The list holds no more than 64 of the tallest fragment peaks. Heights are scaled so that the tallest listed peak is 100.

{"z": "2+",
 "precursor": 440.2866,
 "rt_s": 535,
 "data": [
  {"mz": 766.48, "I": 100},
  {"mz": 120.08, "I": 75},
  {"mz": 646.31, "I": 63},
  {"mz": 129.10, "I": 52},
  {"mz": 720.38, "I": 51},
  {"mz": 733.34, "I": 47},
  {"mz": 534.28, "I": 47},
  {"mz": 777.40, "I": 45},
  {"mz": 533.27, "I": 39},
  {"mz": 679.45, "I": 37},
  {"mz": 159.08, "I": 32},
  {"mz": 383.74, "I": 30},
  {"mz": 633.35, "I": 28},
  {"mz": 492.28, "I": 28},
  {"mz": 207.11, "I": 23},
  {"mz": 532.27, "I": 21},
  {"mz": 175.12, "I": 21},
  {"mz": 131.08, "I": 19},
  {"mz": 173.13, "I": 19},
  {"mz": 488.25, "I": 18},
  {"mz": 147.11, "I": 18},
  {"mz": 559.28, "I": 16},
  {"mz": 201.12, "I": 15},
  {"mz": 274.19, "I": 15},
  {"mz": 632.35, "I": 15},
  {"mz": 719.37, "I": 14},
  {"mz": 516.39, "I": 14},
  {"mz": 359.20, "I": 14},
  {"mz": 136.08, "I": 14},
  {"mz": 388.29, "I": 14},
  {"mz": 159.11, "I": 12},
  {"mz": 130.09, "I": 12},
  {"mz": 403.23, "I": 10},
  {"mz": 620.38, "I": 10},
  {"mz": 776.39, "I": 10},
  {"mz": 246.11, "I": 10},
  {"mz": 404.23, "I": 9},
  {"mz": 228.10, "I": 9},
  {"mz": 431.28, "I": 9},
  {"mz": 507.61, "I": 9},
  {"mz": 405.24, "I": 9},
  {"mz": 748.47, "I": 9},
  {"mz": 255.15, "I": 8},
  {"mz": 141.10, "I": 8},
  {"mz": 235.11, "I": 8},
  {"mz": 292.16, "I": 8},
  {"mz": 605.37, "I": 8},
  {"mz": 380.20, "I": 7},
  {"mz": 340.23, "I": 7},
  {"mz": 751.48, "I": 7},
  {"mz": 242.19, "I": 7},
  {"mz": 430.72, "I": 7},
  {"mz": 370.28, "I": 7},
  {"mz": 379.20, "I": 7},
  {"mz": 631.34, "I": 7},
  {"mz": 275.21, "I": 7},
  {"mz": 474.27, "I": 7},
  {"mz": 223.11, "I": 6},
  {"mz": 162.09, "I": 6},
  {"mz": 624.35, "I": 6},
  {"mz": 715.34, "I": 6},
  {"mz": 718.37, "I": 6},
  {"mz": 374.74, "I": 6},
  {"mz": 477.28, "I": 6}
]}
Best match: ISYKLKK, probability 0.99
Calculated monoisotopic mass: 878.5589 Da
Precursor error: -0.3 ppm
Bond coverage: 6 of 6
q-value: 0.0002
Source protein: beta-galactosidase (Amuc_0824, B2UQC2)
Protein's organism: Akkermansia muciniphila
Observed mass: 878.559 Da
Residues whose order the peaks leave open: none
Peak annotations:
mz,ion
129.10,y1-H2O
130.09,y1-NH3
136.08,imm. Y
147.11,y1
173.13,a2
201.12,b2
275.21,y2
340.23,y5^2+
370.28,y3-H2O
374.74,y6-H2O^2+
379.20,internal SYK
383.74,y6^2+
388.29,y3
431.28,precursor-H2O^2+
474.27,b4-H2O
492.28,b4
516.39,y4
605.37,b5
679.45,y5
748.47,y6-H2O
766.48,y6
Probably mixed in: TGSVEEVR, 2+, precursor 438.72. Ions: b2 159.08, y1 175.12, b3 246.11, y2 274.19, y3 403.23, y4 532.27, y5 631.34, y6 718.37

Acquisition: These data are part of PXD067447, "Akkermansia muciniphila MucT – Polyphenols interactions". Species sampled: Akkermansia muciniphila ATCC BAA-835. Recorded for this sample: strain: MucT (ATCC BAA-835); material: cells; medium: basal medium; treatment: vehicle control; time: 12 h. The digest was prepared with trypsin. Spectra were recorded on Orbitrap Exploris 480 using HCD fragmentation.